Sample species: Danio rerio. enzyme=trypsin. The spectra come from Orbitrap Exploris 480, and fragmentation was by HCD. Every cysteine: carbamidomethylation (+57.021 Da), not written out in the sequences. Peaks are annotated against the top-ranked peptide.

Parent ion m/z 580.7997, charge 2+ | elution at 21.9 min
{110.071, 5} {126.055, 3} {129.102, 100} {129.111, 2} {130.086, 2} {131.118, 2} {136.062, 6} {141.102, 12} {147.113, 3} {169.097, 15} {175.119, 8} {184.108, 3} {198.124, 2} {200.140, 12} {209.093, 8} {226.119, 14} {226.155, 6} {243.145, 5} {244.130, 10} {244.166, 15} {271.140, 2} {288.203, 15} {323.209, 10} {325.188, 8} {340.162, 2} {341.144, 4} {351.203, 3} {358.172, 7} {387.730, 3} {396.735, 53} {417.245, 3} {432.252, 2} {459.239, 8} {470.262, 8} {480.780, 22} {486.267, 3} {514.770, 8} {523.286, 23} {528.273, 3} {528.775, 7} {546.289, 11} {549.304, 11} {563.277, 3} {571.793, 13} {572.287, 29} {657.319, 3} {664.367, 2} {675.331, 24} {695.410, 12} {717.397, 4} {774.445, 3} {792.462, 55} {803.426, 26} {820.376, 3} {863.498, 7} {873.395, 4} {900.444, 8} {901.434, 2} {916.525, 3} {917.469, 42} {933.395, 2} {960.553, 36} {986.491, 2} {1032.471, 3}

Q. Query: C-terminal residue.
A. The residue is arginine (R).

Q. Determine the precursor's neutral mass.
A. Mass (neutral) 1159.585 Da, computed as (m/z − 1.00728) × 2.

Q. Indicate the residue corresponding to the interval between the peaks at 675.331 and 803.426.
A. It works out to 128.095, which fits lysine (K) (residue mass 128.095).

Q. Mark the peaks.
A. y1 175.119; y2 288.203; y3 417.245; y4 546.289; y5 675.331; y6 803.426; y7 917.469; y7^2 459.239; y8^2 523.286; b2 244.130; b3 358.172; b4 486.267; b7 873.395; y4-18 528.273; y5-18 657.319; y7-17 900.444; y8-17^2 514.770; b2-18 226.119; b3-18 340.162; b3-17 341.144; precursor-18^2 571.793; precursor-17^2 572.287

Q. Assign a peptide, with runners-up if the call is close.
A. DKNKEEELR, probability 0.99

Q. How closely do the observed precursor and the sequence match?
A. Error in ppm: +1.3 (calculated m/z 580.7989).

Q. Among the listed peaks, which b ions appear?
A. b2, b3, b4 and b7.

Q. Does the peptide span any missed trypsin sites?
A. After K2 and K4; 2 in total.

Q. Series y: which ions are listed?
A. y1, y2, y3, y4, y5, y6, y7 and y8.